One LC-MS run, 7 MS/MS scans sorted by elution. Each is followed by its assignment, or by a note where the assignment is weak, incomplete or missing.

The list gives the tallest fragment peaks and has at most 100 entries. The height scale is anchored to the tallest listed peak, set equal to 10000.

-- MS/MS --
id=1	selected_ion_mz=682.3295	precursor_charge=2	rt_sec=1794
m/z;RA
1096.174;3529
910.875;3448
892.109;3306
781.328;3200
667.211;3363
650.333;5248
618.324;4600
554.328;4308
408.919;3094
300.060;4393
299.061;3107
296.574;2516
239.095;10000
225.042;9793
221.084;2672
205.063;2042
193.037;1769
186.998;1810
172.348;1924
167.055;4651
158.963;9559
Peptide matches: unknown

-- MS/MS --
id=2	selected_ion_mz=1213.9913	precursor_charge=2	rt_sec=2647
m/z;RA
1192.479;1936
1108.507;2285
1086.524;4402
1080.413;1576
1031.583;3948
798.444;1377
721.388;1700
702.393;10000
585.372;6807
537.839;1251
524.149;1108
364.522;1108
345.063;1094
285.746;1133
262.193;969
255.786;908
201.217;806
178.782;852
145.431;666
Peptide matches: none found

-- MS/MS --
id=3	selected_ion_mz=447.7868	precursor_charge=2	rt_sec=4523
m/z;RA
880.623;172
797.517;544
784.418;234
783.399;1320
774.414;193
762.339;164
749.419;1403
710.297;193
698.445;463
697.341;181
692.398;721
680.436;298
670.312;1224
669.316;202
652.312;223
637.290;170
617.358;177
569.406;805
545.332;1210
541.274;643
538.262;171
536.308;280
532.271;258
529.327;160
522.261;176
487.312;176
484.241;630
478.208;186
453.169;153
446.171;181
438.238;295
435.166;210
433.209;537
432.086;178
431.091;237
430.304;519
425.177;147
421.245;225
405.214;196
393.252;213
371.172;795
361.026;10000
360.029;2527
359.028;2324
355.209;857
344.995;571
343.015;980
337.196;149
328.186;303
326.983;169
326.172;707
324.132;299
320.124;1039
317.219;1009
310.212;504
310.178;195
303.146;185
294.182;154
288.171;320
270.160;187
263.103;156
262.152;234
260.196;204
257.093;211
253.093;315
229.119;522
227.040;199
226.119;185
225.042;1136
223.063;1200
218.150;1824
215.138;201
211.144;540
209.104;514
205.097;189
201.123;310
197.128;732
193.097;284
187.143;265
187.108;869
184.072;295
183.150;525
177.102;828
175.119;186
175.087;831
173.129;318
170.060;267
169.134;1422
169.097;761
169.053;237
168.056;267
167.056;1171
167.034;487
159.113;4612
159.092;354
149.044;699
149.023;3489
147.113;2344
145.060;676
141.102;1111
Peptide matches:
1) PVEPIVIK | tentative
Assignments: y1 at 147.113; a2 at 169.134; b2 at 197.128; y2 at 260.196; b3 at 326.172; b4-H2O at 405.214; b5 at 536.308; y5 at 569.406; b6-H2O at 617.358; y6-H2O at 680.436; y6 at 698.445; y7 at 797.517
Probable second peptide in the scan: GSGFDIVAK (2+, m/z 447.24): b2 at 145.060; y2 at 218.150; y3 at 317.219; y4 at 430.304; y5 at 545.332; y6 at 692.398; y7 at 749.419

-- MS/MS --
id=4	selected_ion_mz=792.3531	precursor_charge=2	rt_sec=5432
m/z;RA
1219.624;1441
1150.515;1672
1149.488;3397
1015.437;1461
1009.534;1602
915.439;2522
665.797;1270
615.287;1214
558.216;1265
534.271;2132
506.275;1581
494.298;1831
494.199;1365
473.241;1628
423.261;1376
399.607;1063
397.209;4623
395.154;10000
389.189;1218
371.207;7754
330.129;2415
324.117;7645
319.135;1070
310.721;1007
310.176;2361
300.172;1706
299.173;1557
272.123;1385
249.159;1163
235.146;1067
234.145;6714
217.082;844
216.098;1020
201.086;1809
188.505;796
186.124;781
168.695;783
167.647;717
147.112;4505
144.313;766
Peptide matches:
1) EAAYSM(+15.99)AEELYYK | leaning
Assignments: y1 at 147.112; b2 at 201.086; b3 at 272.123; y2 at 310.176; y3 at 473.241; y7 at 915.439

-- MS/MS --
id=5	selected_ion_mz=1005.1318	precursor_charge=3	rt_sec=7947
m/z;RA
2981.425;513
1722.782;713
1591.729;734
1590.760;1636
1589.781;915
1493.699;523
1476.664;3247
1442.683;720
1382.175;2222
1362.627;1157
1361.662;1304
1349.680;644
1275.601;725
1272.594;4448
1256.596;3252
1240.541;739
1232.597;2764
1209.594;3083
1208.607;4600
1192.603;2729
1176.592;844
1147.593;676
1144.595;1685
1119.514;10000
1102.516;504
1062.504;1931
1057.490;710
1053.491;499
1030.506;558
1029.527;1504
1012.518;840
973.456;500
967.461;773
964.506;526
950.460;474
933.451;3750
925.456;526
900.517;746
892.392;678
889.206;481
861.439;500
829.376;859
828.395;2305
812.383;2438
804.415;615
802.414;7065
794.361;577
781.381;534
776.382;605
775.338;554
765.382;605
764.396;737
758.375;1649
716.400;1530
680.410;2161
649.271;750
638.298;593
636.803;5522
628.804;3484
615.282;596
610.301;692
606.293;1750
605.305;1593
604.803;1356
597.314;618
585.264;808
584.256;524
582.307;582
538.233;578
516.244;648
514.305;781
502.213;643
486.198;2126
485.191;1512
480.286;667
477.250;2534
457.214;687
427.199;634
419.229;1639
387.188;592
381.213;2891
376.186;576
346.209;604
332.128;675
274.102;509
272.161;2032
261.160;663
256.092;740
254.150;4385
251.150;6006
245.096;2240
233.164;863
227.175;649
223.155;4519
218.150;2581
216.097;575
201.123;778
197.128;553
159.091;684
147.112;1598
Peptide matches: none found

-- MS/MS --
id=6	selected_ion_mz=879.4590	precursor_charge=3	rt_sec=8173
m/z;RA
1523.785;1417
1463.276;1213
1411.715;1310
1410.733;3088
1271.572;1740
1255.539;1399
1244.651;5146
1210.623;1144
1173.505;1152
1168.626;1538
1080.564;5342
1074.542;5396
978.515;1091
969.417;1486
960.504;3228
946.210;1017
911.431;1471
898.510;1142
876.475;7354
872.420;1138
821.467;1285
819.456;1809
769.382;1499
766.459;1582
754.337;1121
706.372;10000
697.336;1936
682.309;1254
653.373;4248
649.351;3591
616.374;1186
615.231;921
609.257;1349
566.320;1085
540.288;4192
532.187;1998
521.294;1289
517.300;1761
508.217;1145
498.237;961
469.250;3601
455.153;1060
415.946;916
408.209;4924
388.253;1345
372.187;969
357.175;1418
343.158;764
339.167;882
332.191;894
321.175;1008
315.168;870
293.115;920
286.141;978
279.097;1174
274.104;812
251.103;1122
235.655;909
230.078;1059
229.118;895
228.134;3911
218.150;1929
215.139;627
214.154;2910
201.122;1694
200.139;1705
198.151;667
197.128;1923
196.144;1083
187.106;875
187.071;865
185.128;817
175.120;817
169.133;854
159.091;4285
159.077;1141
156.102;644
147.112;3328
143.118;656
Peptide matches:
1) QIDWTAVDALLNEC(+57.02)QLIIAHNAK | fairly confident
Elemental formula: C116H186N32O36S
Calculated monoisotopic mass: 2635.3428 Da
Precursor mass error: +4.7 ppm
Bond coverage: 10 of 22
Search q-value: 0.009
Assignments: y1 at 147.112; imm. W at 159.091; y2-H2O at 200.139; y2-NH3 at 201.122; a2 at 214.154; y2 at 218.150; internal AVD at 286.141; y3-NH3 at 315.168; y3 at 332.191; b3-H2O at 339.167; b3 at 357.175; y4 at 469.250; y5 at 540.288; y6 at 653.373; b6-H2O at 697.336; y7 at 766.459; b8-H2O at 911.431; y12 at 1410.733; y13 at 1523.785

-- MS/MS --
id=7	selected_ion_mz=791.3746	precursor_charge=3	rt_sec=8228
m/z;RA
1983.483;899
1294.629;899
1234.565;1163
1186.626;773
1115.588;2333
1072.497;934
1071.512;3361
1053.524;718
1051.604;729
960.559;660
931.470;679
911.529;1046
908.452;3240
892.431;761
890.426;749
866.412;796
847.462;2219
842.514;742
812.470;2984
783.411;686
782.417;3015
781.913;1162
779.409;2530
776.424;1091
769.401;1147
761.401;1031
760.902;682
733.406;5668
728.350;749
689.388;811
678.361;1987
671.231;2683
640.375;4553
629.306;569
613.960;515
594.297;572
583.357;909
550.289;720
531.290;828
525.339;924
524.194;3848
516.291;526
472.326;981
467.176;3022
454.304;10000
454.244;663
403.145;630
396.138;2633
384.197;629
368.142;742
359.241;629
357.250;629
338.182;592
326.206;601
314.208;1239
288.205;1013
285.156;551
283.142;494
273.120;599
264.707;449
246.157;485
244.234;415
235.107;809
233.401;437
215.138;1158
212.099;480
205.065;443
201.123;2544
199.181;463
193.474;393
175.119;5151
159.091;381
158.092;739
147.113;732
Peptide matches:
1) ELTGVEFQSFYYETFNELR | confident
Elemental formula: C110H154N24O35
Calculated monoisotopic mass: 2371.1008 Da
Precursor mass error: +0.5 ppm
Bond coverage: 9 of 18
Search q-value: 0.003
Assignments: y1-NH3 at 158.092; y1 at 175.119; a2 at 215.138; y2 at 288.205; y4 at 531.290; b6 at 629.306; y5 at 678.361; y6-H2O at 761.401; y6 at 779.409; y7-H2O at 890.426; y7 at 908.452; y8 at 1071.512; y9 at 1234.565

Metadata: enzyme=trypsin. The peptide ions were fragmented by HCD.